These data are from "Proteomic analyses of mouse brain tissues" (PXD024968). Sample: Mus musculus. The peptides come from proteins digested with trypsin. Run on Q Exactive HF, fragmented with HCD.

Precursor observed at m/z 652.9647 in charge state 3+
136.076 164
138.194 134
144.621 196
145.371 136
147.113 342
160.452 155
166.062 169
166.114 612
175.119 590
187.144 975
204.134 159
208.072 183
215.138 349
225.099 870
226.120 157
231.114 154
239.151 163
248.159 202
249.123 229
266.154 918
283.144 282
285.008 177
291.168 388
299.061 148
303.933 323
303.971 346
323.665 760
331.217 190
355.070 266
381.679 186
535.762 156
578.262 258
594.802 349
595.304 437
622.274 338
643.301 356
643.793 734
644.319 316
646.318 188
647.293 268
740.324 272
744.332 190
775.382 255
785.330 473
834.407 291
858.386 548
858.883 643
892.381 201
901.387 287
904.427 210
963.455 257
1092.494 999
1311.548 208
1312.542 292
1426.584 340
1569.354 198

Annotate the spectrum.
| m/z | ion |
|---|---|
| 175.119 | y(1) |
| 331.217 | y(2) |
| 166.114 | y(2)++ |
| 266.154 | y(4)++ |
| 646.318 | y(5) |
| 323.665 | y(5)++ |
| 740.324 | y(12)++ |
| 225.099 | b(2) |
| 775.382 | b(7) |
| 904.427 | b(8) |
| 1311.548 | b(11) |
| 1426.584 | b(12) |
| 744.332 | y(6)-NH3 |
| 858.386 | y(14)-NH3++ |
| 231.114 | b(4)-NH3++ |
| 647.293 | prec-NH3+++ |
| 136.076 | imm Y |
| 858.883 | y(14)-NH3++ isotope |
| 1312.542 | b(11) isotope |

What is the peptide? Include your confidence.
SHPRPAEEYEDDAERR [99%]

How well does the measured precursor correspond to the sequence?
m/z (calc) = 652.9647; error = 0.0 ppm.

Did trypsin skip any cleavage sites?
1 in total, after R15.

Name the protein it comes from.
Titin (Ttn, A2ASS6), residues 34081 to 34096.